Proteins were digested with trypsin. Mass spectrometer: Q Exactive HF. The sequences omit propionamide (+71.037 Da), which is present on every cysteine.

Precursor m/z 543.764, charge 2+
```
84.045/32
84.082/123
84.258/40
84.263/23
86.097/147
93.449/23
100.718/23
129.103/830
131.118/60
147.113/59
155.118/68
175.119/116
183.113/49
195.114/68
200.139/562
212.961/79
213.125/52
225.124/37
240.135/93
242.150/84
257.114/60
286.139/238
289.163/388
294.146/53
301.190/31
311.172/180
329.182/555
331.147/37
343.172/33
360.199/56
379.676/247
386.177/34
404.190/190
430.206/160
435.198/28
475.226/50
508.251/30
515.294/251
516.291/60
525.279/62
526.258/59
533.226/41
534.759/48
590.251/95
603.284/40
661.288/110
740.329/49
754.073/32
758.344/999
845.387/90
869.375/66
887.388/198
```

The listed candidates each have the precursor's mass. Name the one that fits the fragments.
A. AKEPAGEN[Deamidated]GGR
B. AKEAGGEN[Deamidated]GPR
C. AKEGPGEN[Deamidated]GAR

A, that is, AKEPAGEN[Deamidated]GGR.

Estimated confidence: 99%
Fragment matches:
m/z 84.045: immonium E-H2O
m/z 84.082: immonium K-NH3
m/z 175.119: y1+
m/z 183.113: b2-NH3+
m/z 200.139: b2+
m/z 240.135: b5-H2O++
m/z 289.163: y3+
m/z 301.190: a3+
m/z 311.172: b3-H2O+
m/z 329.182: b3+
m/z 331.147: y7++
m/z 379.676: y8++
m/z 386.177: y4-H2O+
m/z 404.190: y4+
m/z 534.759: p-H2O++
m/z 590.251: y6+
m/z 661.288: y7+
m/z 740.329: y8-H2O+
m/z 758.344: y8+
m/z 869.375: y9-H2O+
m/z 887.388: y9+